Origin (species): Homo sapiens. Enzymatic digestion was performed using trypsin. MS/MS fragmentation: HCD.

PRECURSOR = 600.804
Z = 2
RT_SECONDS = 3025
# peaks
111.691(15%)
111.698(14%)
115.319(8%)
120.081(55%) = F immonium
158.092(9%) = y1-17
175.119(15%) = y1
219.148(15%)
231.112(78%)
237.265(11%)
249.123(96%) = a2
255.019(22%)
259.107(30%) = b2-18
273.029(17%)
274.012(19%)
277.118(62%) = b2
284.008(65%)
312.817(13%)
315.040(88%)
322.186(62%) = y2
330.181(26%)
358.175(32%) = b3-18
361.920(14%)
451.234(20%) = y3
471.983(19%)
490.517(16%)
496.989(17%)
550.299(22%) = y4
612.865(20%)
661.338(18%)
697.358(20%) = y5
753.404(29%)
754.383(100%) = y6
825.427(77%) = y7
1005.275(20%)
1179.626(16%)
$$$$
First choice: EFVAGFVQ(deam)FR (confidence 99%)
Mods: deamidation on Q8
Chemical formula: C58H81N13O15
Theoretical neutral mass: 1199.5975 Da
Protein: Intelectin-2 (ITLN2, Q8WWU7)
Precursor neutral mass: 1199.593 Da
Order not shown by the fragments: E1-F2